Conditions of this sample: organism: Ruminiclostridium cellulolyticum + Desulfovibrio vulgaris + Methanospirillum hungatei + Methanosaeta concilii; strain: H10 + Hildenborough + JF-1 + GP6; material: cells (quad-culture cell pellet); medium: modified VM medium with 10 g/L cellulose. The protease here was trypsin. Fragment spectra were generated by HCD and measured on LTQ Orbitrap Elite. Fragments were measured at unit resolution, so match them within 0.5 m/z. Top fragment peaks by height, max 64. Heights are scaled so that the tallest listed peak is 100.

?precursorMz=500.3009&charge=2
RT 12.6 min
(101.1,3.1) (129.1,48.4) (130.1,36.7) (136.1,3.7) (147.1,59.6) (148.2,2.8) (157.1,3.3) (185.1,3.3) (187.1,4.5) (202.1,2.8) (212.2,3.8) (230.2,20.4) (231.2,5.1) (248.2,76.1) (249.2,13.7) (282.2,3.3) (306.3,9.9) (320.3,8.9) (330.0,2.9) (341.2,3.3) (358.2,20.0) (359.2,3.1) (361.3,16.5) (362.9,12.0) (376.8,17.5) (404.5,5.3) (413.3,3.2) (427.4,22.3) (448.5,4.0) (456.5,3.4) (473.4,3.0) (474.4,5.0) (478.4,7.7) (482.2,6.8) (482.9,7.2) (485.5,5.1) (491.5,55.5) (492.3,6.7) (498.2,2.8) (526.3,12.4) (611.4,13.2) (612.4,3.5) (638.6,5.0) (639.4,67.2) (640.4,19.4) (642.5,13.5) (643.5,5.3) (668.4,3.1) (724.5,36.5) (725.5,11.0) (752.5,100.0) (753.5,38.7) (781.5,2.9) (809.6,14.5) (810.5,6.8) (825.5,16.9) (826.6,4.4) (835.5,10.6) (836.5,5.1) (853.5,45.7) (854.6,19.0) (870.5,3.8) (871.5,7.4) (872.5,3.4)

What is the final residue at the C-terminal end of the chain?
Lysine [K].

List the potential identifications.
1) SNRPALLTK | 99%

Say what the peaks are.
147.1 (y1); 248.2 (y2); 361.3 (y3); 474.4 (y4); 642.5 (y6); 202.1 (b2); 358.2 (b3); 526.3 (b5); 639.4 (b6); 320.3 (b6++); 752.5 (b7); 376.8 (b7++); 853.5 (b8); 427.4 (b8++); 129.1 (y1-H2O); 230.2 (y2-H2O); 781.5 (y7-NH3); 185.1 (b2-NH3); 341.2 (b3-NH3); 835.5 (b8-H2O); 611.4 (a6); 825.5 (a8); 491.5 (parent-H2O++); 359.2 (b3 M+1); 640.4 (b6 M+1); 643.5 (y6 M+1); 753.5 (b7 M+1); 854.6 (b8 M+1)

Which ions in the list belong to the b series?
b2, b3, b5, b6, b7 and b8.

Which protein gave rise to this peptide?
Large ribosomal subunit protein uL22 (rplV, B8I7Y4, Ruminiclostridium cellulolyticum), residues 29 to 37.

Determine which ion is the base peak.
Peak m/z 752.5 -> b7: the first 7 residues (SNRPALL), charge 1+.

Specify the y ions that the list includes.
y1, y2, y3, y4 and y6.